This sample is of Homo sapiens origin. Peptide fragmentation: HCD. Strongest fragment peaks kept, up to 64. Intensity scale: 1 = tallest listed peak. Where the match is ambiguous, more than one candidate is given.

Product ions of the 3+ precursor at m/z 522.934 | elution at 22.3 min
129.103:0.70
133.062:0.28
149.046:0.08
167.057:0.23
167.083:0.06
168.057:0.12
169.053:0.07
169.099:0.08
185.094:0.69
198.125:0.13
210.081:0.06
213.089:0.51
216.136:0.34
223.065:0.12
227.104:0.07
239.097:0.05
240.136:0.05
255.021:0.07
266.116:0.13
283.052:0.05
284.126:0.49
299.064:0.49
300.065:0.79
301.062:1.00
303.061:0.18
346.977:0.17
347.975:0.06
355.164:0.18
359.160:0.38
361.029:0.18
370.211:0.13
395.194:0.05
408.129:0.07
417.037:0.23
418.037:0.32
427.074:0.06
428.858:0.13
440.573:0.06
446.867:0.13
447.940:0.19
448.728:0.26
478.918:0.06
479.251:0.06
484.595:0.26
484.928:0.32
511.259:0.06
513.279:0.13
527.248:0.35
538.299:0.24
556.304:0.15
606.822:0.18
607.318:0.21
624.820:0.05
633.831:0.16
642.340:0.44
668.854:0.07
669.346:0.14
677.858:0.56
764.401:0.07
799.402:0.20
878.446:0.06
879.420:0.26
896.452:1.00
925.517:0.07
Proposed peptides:
1. DPAATSKPSGKPAPEN, 99%
Modifications: none
Elemental formula: C66H107N19O25
Calculated monoisotopic mass: 1565.7686 Da
Share of listed intensity explained: 57%
Cleavages seen: 9 of 15
Organism: Homo sapiens
Interpreted peaks: y9 = 896.452; a2 = 185.094; y14 2+ = 677.858; b2 = 213.089; b3 = 284.126; y13 2+ = 642.340; y3 = 359.160; y5 = 527.248; int. SK = 216.136; y15 3+ iso1 = 484.928; y1 = 133.062; y15 3+ = 484.595; y9-NH3 = 879.420; y9 2+ = 448.728; int. PSGKPA = 538.299; y12 2+ iso1 = 607.318; y8 = 799.402; y12 2+ = 606.822; b4 = 355.164; y13-NH3 2+ = 633.831; y14-NH3 2+ = 669.346; int. KPSG = 370.211; int. SK-H2O = 198.125; b3-H2O = 266.116; int. PA = 169.099; y14-H2O 2+ = 668.854; int. PE = 227.104; y9-H2O = 878.446; int. PAPE = 395.194; int. PAA = 240.136